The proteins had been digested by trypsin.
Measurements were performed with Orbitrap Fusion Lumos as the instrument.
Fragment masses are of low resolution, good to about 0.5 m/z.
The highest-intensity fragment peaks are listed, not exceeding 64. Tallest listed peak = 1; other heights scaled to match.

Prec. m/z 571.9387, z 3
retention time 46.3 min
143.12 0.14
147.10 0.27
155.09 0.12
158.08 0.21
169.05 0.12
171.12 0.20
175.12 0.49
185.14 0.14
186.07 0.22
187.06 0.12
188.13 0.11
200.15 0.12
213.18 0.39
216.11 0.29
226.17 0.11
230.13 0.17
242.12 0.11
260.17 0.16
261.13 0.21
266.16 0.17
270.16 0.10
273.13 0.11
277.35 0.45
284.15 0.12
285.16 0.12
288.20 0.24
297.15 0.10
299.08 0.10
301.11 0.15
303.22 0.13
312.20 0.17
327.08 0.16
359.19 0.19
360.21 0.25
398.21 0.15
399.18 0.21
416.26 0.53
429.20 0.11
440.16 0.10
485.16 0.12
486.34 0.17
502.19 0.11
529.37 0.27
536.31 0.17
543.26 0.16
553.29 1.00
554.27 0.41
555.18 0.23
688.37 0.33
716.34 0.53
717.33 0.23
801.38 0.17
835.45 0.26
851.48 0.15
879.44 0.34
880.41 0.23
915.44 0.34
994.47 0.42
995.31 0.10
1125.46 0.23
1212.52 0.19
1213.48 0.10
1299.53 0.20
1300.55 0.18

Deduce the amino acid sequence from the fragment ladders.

Precursor m/z 571.9387, charge 3+, neutral mass 1712.794 Da.

y series, read from the C-terminus, beginning at water plus a proton (19.018):
y1 175.12: +156.10 = R
y2 288.20: +113.08 = L/I
y3 416.26: +128.06 = K/Q
y4 553.29: +137.03 = H
y5 716.34: +163.05 = Y
y6 879.44: +163.10 = Y
y7 994.47: +115.03 = D
y8 1125.46: +130.99 = M
y9 1212.52: +87.06 = S
y10 1299.53: +87.01 = S
Going from the last y ion to the whole peptide (MH+): 414.27 = residues left unassigned

For the b series, read from the N-terminus and start from a proton (1.007):
b2 200.15: +199.14 = maybe A + K/Q; order not shown
b? 502.19: +302.04 = residues left unassigned
b? 835.45: +333.26 = maybe F + W, or M(+15.99) + W; order not shown

b 200.15 plus y 1299.53 differs from the neutral mass plus two protons by 215.13 = maybe K/Q + S, or N + T; order not shown

Together the steps give [199.14 Da][215.13 Da]SSMDYYH(K/Q)LR, with each open stretch written as its mass. L stands for leucine or isoleucine, which have the same mass.

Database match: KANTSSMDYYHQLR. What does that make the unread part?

199.14 Da is KA, whose residues add up to 199.132.
215.13 Da is NT, whose residues add up to 215.091.
Calculated mass 1712.794 Da; observed 1712.794 Da.

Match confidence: near certain, 99%
Fragment ions: y1-NH3 or b3++ at 158.08; y1 at 175.12; b2 at 200.15; y2-H2O at 270.16; y4++ at 277.35; y2 at 288.20; b3-NH3 at 297.15; b4-NH3 or y3-H2O at 398.21; y3 at 416.26; b5 at 502.19; y13+++ at 529.37; y4-NH3 at 536.31; y4 at 553.29; y4 13C at 554.27; y5 at 716.34; y5 13C at 717.33; b8 at 835.45; y6 at 879.44; y6 13C at 880.41; y7 at 994.47; y7 13C at 995.31; y8 at 1125.46; y9 at 1212.52; y9 13C at 1213.48; y10 at 1299.53; y10 13C at 1300.55